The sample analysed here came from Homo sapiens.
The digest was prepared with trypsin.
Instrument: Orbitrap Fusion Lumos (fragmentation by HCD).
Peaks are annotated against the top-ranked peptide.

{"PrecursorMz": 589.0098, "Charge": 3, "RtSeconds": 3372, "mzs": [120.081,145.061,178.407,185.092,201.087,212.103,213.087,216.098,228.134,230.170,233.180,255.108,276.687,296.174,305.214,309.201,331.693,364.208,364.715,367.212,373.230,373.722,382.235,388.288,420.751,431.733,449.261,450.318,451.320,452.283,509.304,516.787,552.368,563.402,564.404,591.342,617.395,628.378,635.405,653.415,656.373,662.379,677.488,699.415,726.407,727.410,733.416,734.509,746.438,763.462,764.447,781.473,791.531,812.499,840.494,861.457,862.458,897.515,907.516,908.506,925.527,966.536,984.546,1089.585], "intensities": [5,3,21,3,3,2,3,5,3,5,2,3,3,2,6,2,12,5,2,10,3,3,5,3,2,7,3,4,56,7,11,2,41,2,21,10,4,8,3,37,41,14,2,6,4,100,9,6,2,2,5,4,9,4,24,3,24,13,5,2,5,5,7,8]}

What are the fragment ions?
b4 (727.410), y1 (451.320), y2 (552.368), b3 (656.373), y3 (653.415), b5 (840.494), b6 (897.515), b2 (509.304), a3 (628.378), b1 (452.283), b7 (984.546), a4 (699.415), tag ion (305.214), y4-NH3 (764.447), imm(F) (120.081), b7-H2O (966.536), y6 (925.527), y6-H2O (907.516), internal SQ (216.098), y4-H2O^2+ (382.235), y4 (781.473), a5 (812.499), y2^2+ (276.687), internal GS (145.061), y3-H2O (635.405), y4-H2O (763.462), y6-NH3 (908.506)

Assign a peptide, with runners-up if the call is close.
[TMTpro]-FGFAIGSQTTK[TMTpro] (firm, 99%)